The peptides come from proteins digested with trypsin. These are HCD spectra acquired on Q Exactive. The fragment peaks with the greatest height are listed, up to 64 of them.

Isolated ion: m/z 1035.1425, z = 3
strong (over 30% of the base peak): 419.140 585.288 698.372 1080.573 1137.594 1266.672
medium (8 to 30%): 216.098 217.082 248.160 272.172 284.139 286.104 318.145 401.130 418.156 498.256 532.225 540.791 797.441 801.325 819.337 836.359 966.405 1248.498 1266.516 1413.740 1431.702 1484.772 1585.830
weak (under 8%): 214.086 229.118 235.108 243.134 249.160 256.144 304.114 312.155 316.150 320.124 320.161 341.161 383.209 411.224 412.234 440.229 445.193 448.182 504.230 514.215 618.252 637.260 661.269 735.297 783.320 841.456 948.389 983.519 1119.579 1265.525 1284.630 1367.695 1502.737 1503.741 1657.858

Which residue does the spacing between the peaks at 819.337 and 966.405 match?
Taking the difference yields 147.068, in agreement with phenylalanine (F), residue mass 147.068.

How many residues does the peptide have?
Its length is 29 residues.

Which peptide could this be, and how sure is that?
N[Deamidated]TSDIESAFGDGAYATAFM[Oxidation]GPWVISSYTK (prob. 98%)

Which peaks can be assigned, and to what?
217.082 b_2
229.118 int. DI
235.108 int. AY
243.134 int. IE
248.160 y_2
284.139 y_5-H2O 2+
286.104 b_3-H2O
304.114 b_3
316.150 int. SDI
320.124 int. FGD
320.161 int. TAF
341.161 int. GPW
383.209 int. PWV
401.130 b_4-H2O
411.224 y_3
419.140 b_4
440.229 int. GPWV
445.193 int. SDIE
498.256 y_4
504.230 a_5
514.215 b_5-H2O
532.225 b_5
540.791 y_9 2+
585.288 y_5
661.269 b_6
698.372 y_6
797.441 y_7
801.325 b_8-H2O
819.337 b_8
948.389 b_9-H2O
966.405 b_9
983.519 y_8
1080.573 y_9
1119.579 y_10-H2O
1137.594 y_10
1248.498 b_13-H2O
1266.516 b_13
1284.630 y_11
1367.695 y_12-CH4SO
1431.702 y_12
1502.737 y_13
1503.741 y_13 iso1

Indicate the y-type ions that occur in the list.
y2, y3, y4, y5, y6, y7, y8, y9, y10, y11, y12 and y13.

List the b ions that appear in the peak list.
b2, b3, b4, b5, b6, b8, b9 and b13.

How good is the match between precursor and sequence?
Against the calculated m/z of 1035.1341, the error is +8.1 ppm.

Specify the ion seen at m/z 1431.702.
The peak at m/z 1431.702 is assigned to y_12, which represents the last 12 residues (FMGPWVISSYTK), charge 1+.